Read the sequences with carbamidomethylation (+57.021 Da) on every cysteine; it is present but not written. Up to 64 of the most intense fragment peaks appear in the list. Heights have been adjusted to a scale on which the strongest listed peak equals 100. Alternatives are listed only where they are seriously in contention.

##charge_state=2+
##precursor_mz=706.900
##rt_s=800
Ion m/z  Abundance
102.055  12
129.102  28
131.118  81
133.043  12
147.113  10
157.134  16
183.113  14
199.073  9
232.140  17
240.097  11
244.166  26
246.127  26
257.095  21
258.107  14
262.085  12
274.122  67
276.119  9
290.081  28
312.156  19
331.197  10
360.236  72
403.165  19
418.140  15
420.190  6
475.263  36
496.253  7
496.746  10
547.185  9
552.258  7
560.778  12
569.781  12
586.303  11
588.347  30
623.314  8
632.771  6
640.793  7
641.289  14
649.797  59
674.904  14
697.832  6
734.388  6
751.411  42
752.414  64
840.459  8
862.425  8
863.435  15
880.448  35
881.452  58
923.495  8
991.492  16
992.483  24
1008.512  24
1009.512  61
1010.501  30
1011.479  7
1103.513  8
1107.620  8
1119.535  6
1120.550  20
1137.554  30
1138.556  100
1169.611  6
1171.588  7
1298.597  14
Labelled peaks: 147.113 = y1 +K; 244.166 = y2 +P; 331.197 = y3 +S; 840.459 = y8; 586.303 = y11++ +ALM(ox); 129.102 = y1-H2O; 923.495 = y9-CH4SO; 1107.620 = y11-CH4SO; 674.904 = precursor-CH4SO++
Likeliest peptide: KLALM(ox)TAHSLSPK [0.90]
Theoretical neutral mass: 1411.7857 Da; Share of listed intensity explained: 9%; Protein match: Cell division control protein 53 (CDC53, Q12018); Residues: 365-377; Measured neutral mass: 1411.785 Da
Probable second peptide in the scan: LCEQEYLDGRK, 2+, precursor 705.84. Ions: 274.122 = b2; 360.236 = y3; 403.165 = b3; 475.263 = y4; 588.347 = y5; 751.411 = y6; 880.448 = y7; 1008.512 = y8; 1137.554 = y9

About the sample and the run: Sample species: Saccharomyces cerevisiae. Conditions of this sample: strain: W303 background; material: cell extract immunoprecipitate; time: mid S-phase; extract: IgG immunoprecipitation, gel lane cut into 40 slices. Peptides were generated by digestion with trypsin. These spectra were measured on Orbitrap Exploris 480.